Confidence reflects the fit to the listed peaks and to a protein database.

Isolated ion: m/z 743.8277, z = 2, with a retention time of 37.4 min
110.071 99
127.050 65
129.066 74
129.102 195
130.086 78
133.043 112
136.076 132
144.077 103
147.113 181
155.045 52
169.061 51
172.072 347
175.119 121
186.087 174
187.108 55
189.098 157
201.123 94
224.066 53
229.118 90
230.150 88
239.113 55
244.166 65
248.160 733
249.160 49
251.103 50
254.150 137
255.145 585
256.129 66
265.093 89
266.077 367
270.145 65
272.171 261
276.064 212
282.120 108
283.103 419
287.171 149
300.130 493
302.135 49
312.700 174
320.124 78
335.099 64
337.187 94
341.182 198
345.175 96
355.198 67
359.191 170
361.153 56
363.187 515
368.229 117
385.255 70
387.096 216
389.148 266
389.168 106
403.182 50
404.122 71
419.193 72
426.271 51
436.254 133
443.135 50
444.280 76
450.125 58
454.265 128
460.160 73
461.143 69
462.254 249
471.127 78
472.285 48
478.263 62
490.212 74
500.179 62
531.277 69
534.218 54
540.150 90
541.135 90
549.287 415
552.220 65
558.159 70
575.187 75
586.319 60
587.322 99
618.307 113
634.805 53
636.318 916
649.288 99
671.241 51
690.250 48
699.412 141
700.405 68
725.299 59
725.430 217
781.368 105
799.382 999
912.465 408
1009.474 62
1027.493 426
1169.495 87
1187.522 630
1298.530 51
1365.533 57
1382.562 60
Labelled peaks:
129.102: y1-H2O
130.086: y1-NH3
133.043: immonium C(cam)
136.076: immonium Y
144.077: a2
147.113: y1
155.045: b2-NH3
172.072: b2
186.087: int. GQ
187.108: int. SV
201.123: int. DL-CO
229.118: int. DL
230.150: y2-H2O
248.160: y2
251.103: int. YS
276.064: int. C[+57.0215]D
282.120: b3-H2O
283.103: b3-NH3
300.130: b3
302.135: int. SVD
345.175: y3-H2O
363.187: y3
389.148: int. C[+57.0215]DL
389.168: int. SSVD
403.182: int. SVDT
404.122: int. QC[+57.0215]D
443.135: b4-NH3
460.160: b4
461.143: int. GQC[+57.0215]D
462.254: y4
531.277: y5-H2O
549.287: y5
558.159: b5-NH3
575.187: b5
618.307: y6-H2O
636.318: y6
649.288: y11-H2O 2+
671.241: b6-NH3
781.368: y7-H2O
799.382: y7
912.465: y8
1009.474: y9-H2O
1027.493: y9
1187.522: y10
Best match: NGQC[+57.0215]DLYSSVDTK 0.99
Molecular formula: C60H95N17O25S; Monoisotopic mass: 1485.6406 Da; Error: +0.2 ppm; Matched intensity: 62%; Cleavages seen: 11 of 12; Species: Homo sapiens; Order taken from the database: N1-G2

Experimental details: Origin (species): Homo sapiens. Sample conditions: clinical group: histologically normal; time: adult; material: retina; extract: basic reversed-phase peptide fractionation; method: basic reversed-phase fractionation, LTQ Orbitrap Elite; fraction: 19. Peptides were produced with trypsin as the protease. Fragmentation was done with HCD.